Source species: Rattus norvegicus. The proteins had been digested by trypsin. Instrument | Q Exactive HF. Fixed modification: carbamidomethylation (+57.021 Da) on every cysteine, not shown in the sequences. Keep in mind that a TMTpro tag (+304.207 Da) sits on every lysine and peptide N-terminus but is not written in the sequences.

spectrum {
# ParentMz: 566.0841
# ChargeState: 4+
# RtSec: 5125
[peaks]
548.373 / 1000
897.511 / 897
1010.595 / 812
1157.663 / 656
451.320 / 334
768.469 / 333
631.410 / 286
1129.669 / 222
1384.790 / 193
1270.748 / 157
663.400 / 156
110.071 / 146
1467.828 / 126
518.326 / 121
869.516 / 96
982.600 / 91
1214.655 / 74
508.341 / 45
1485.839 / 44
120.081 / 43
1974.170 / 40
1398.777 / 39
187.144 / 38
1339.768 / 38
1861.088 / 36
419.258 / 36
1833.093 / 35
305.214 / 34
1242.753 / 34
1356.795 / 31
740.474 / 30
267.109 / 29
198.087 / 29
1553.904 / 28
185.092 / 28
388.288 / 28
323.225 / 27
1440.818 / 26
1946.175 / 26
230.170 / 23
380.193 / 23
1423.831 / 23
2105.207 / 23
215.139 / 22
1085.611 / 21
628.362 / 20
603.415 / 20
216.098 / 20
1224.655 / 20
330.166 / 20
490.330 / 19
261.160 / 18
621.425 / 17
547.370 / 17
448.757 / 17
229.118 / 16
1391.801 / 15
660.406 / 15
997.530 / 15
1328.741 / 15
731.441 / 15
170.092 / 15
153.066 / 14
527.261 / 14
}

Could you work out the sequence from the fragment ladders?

At charge 4+, a precursor m/z of 566.0841 gives a neutral mass of 2260.307 Da.

We read the y series from the C-terminus, starting from water plus a proton (19.018):
y1 451.320: +432.302 = K(+304.21)
y2 548.373: +97.053 = P
y3 663.400: +115.027 = D
From the last y ion to the intact peptide (MH+): 1597.91 = an unresolved gap

Take a proton (1.007) as the start and read the b series from the N-terminus:
b1 419.258: +418.251 = N with the terminal +304.21
b2 518.326: +99.068 = V
b3 631.410: +113.084 = L/I
b4 768.469: +137.059 = H
b5 897.511: +129.042 = E
b6 1010.595: +113.084 = L/I
b7 1157.663: +147.068 = F
b8 1270.748: +113.085 = L/I
b9 1384.790: +114.042 = N
b10 1485.839: +101.049 = T

Given the precursor mass, the b ion at 1485.839 and the y ion at 663.400 break bonds that are 113.08 apart: L/I

The matched peptide reads NVIHELFLNTLDPK and has a calculated mass of 2260.308 Da. These steps cannot tell L from I.

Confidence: firm
Annotation:
- 451.320: y1
- 548.373: y2
- 663.400: y3
- 419.258: b1
- 518.326: b2
- 631.410: b3
- 768.469: b4
- 897.511: b5
- 1010.595: b6
- 1157.663: b7
- 1270.748: b8
- 1384.790: b9
- 1485.839: b10
- 1467.828: b10-H2O
- 490.330: a2
- 603.415: a3
- 740.474: a4
- 869.516: a5
- 982.600: a6
- 1129.669: a7
- 1242.753: a8
- 1356.795: a9
- 187.144: int(TL-CO)
- 198.087: int(NT-H2O)
- 215.139: int(TL)
- 216.098: int(NT)
- 229.118: int(LD)
- 261.160: int(LF)
- 267.109: int(HE)
- 330.166: int(TLD)
- 380.193: int(IHE)
- 527.261: int(HELF)
- 110.071: imm H
- 120.081: imm F
- 305.214: intact tag